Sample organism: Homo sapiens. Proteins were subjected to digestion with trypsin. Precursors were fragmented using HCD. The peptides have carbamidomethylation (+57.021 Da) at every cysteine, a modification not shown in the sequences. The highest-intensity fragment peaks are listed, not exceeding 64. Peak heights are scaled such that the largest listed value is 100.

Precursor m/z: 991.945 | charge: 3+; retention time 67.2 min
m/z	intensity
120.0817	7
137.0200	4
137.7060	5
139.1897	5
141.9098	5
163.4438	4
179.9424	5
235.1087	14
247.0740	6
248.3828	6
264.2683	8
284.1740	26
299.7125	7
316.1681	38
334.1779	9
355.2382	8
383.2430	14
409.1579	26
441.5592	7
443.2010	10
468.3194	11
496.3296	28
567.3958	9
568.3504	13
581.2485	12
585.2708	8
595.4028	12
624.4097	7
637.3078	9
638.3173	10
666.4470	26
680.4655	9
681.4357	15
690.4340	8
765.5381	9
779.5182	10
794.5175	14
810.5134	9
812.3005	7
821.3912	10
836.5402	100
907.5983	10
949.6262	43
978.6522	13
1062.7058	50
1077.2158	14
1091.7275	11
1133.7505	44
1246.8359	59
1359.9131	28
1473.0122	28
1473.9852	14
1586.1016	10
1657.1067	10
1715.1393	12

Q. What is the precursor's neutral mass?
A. Mass (neutral) 2972.813 Da, computed as (m/z − 1.00728) × 3.

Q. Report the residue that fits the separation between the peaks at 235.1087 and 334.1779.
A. A gap of 99.0692 fits valine (V), residue mass 99.0684.

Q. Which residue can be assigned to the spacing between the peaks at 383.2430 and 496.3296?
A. The gap is 113.0866, which matches leucine or isoleucine (L/I), residue mass 113.0841.

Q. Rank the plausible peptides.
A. FSVVDMAALGGVLGALLLLALLGLAVLVHK, 0.99

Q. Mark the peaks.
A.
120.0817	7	Imm-F
137.0200	4	?
137.7060	5	?
139.1897	5	?
141.9098	5	?
163.4438	4	?
179.9424	5	?
235.1087	14	b2
247.0740	6	DM internal
248.3828	6	?
264.2683	8	?
284.1740	26	y2
299.7125	7	?
316.1681	38	b3-H2O
334.1779	9	b3
355.2382	8	LGAL internal
383.2430	14	y3
409.1579	26	?
441.5592	7	?
443.2010	10	?
468.3194	11	?
496.3296	28	y4
567.3958	9	?
568.3504	13	?
581.2485	12	?
585.2708	8	?
595.4028	12	y5
624.4097	7	?
637.3078	9	?
638.3173	10	?
666.4470	26	y6
680.4655	9	y13++
681.4357	15	?
690.4340	8	?
765.5381	9	?
779.5182	10	y7
794.5175	14	?
810.5134	9	?
812.3005	7	?
821.3912	10	b8
836.5402	100	y8
907.5983	10	?
949.6262	43	y9
978.6522	13	?
1062.7058	50	y10
1077.2158	14	y22++
1091.7275	11	?
1133.7505	44	y11
1246.8359	59	y12
1359.9131	28	y13
1473.0122	28	y14
1473.9852	14	?
1586.1016	10	y15
1657.1067	10	y16
1715.1393	12	?

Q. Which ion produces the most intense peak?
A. m/z 836.5402 is labelled y8, which refers to the last 8 residues (GLAVLVHK), charge 1+.